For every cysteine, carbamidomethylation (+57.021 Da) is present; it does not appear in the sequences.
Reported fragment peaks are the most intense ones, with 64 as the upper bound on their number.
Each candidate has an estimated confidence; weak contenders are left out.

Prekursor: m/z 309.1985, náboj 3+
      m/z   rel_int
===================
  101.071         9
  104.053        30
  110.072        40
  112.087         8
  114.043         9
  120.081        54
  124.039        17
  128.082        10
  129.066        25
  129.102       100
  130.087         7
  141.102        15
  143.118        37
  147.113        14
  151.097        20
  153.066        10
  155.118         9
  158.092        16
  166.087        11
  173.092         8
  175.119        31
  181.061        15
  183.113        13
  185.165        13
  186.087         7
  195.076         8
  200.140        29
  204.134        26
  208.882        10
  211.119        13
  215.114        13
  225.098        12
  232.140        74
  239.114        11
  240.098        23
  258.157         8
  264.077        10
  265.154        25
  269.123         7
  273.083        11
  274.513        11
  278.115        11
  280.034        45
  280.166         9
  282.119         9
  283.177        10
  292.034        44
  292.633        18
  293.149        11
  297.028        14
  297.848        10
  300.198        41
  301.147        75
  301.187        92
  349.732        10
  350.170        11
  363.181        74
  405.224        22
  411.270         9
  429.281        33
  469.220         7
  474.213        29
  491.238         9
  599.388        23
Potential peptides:
1) NLVGIKPGK 70%
2) NLVGLKPGK 30%
The sequence fits with Ile and with Leu.
Measured neutral mass: 924.574 Da
Marked peaks for the leading candidate: y1-H2O at 129.102; y3 at 301.187; y6++ at 300.198; y4 at 429.281; a2 at 200.140; y2 at 204.134; y6 at 599.388; y3++ at 151.097; y1 at 147.113; y7++ at 349.732; y3-H2O at 283.177; y4-H2O at 411.270; y1-NH3 at 130.087

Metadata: Digestion enzyme: trypsin. The measurements used Q Exactive HF as the mass spectrometer and HCD for fragmentation.